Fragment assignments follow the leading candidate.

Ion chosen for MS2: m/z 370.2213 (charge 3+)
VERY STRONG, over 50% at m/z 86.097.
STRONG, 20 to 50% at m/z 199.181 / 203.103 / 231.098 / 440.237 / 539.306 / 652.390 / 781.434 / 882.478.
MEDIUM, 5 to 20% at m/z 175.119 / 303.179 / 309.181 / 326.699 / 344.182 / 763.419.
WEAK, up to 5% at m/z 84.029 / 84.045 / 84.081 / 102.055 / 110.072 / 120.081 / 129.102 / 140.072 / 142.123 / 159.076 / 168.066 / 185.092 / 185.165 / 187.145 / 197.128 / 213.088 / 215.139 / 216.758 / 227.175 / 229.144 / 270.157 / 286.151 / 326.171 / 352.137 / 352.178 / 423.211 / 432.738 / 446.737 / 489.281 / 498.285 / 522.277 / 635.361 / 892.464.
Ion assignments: 175.119 y_1 | 303.179 y_2 | 440.237 y_3 | 539.306 y_4 | 270.157 y_4 2+ | 652.390 y_5 | 326.699 y_5 2+ | 781.434 y_6 | 882.478 y_7 | 498.285 y_8 2+ | 227.175 b_2 | 286.151 y_2-NH3 | 423.211 y_3-NH3 | 522.277 y_4-NH3 | 635.361 y_5-NH3 | 763.419 y_6-H2O | 432.738 y_7-H2O 2+ | 489.281 y_8-H2O 2+ | 199.181 a_2 | 187.145 int. IT-CO | 197.128 int. IT-H2O | 203.103 int. TE-CO | 213.088 int. TE-H2O | 215.139 int. IT | 231.098 int. TE | 326.171 int. ITE-H2O | 344.182 int. ITE | 84.045 imm(E-H2O) | 86.097 imm(L/I) | 102.055 imm(E) | 110.072 imm(H)
Call: LITELVHQR
Match probability: 0.99
Other possibilities: nothing close
Mods: none
Monoisotopic mass: 1107.6400 Da
Precursor mass error: +1.8 ppm
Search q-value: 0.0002
Protein: Cytoplasmic dynein 1 heavy chain 1 (DYNC1H1, Q14204)
Species: Homo sapiens
Order not shown by the fragments: none

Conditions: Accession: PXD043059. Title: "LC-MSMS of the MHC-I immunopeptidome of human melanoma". Taxonomy: Homo sapiens. Experimental condition: extract: MHC class I immunoprecipitated peptides. These are peptides measured without any protease digest. Run on orbitrap.